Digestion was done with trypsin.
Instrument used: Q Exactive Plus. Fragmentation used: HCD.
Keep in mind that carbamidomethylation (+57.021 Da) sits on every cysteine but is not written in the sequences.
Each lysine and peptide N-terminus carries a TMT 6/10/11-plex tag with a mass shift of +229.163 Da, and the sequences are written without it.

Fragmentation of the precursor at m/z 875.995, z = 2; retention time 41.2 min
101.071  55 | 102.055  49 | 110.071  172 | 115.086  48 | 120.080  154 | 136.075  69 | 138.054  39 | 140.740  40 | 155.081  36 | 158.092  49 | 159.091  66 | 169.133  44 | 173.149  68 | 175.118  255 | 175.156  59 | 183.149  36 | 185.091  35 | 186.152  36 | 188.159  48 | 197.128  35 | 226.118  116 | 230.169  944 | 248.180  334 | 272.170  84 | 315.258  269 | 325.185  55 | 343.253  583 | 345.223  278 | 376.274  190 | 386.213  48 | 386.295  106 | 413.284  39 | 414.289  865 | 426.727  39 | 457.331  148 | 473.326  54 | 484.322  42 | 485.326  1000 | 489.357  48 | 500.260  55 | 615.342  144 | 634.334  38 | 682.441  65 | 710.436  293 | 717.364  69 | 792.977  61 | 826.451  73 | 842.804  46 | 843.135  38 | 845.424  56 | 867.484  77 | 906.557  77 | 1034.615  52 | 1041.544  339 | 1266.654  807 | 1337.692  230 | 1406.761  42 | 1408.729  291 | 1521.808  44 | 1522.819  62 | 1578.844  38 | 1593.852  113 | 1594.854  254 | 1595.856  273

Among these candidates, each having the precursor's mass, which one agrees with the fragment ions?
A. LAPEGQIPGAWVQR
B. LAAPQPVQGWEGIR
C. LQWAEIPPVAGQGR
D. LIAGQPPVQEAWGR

Select B (LAAPQPVQGWEGIR).

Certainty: 99%
Interpreted peaks: 101.071 = immonium Q, 102.055 = immonium E, 158.092 = y1-NH3, 159.091 = immonium W, 169.133 = PV-CO internal, 175.118 = y1, 197.128 = PV internal, 226.118 = PQ internal, 230.169 = intact tag, 315.258 = a1, 325.185 = QPV internal, 343.253 = b1, 345.223 = y3, 386.295 = a2, 414.289 = b2, 457.331 = a3, 485.326 = b3, 682.441 = a5, 710.436 = b5, 717.364 = y6, 845.424 = y7, 867.484 = parent-NH3++, 906.557 = b7, 1034.615 = b8, 1041.544 = y9, 1266.654 = y11, 1337.692 = y12, 1406.761 = b11, 1408.729 = y13